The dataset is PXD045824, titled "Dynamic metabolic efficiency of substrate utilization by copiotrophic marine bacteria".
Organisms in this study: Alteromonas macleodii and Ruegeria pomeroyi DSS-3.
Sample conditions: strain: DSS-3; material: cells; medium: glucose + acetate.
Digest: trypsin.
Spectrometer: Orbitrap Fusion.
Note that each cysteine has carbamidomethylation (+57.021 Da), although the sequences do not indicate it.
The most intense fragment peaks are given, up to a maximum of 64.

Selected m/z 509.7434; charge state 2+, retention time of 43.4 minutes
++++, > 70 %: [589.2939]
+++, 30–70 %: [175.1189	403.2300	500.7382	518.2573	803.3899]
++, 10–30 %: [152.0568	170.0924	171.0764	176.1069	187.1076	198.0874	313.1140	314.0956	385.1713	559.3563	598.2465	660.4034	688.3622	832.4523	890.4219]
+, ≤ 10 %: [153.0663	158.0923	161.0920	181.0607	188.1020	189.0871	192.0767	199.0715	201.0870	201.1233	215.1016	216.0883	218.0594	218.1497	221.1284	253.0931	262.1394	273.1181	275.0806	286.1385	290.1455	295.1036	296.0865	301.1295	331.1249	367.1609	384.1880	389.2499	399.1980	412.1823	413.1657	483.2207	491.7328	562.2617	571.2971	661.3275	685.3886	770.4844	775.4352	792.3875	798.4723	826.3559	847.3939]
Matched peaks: 589.2939 y5, 403.2300 y3, 175.1189 y1, 518.2573 y4, 500.7382 prec-H2O 2+, 803.3899 y7, 688.3622 y6, 313.1140 b3-H2O, 890.4219 y8, 187.1076 internal-DV-CO, 198.0874 b2-H2O, 598.2465 b6-H2O, 314.0956 b3-NH3, 273.1181 y2-NH3, 199.0715 b2-NH3, 290.1455 y2, 413.1657 b4-NH3, 188.1020 a2, 412.1823 b4-H2O, 158.0923 y1-NH3, 331.1249 b3, 483.2207 b5-H2O, 826.3559 b8-H2O, 215.1016 internal-DV, 286.1385 internal-DVA
Top hit: QSDVADLDR
Probability correct: 0.99
Runners-up: -
Modifications: none
Error: -0.4 ppm
Probably co-isolated: FTCGGCGEVYHDK, 3+, precursor 510.54. Ions: 262.1394 y2, 399.1980 y3, 562.2617 y4, 661.3275 y5, 847.3939 y7